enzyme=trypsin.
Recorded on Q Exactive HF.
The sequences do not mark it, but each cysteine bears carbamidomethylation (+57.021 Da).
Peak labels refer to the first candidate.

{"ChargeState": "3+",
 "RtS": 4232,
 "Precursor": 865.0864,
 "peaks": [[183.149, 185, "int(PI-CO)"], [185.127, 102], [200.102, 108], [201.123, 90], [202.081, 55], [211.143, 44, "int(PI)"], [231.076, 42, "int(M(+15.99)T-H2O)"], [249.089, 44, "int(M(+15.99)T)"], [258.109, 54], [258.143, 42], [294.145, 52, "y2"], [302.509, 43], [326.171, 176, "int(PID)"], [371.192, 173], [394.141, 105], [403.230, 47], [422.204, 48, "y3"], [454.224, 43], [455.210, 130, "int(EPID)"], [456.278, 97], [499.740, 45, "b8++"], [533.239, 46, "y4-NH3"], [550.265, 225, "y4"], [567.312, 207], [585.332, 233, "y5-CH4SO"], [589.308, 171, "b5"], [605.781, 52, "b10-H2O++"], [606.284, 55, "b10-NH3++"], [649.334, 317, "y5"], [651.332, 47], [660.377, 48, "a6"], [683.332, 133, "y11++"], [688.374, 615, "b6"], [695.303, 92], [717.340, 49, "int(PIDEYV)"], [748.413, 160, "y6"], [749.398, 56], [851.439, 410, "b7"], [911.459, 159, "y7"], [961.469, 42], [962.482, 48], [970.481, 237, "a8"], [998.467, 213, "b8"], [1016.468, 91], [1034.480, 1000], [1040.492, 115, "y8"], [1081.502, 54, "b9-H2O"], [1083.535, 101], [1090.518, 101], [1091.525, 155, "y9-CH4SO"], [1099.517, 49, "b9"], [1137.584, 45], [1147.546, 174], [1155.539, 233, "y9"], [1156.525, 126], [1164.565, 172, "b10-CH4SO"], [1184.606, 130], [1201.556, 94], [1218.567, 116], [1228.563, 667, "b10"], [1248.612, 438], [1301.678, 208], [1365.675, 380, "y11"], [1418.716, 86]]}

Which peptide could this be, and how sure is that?
RGFEVVYM(+15.99)TEPIDEYVVQQM(+15.99)K
Confidence: firm, 99%

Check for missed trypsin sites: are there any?
1, located after R1.

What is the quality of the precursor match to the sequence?
The computed m/z is 865.0819; the error is therefore +5.1 ppm.

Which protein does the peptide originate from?
Heat shock protein 83 (A0A7M7GKI1), residues 506 to 526.

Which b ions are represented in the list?
b5, b6, b7, b8, b9 and b10.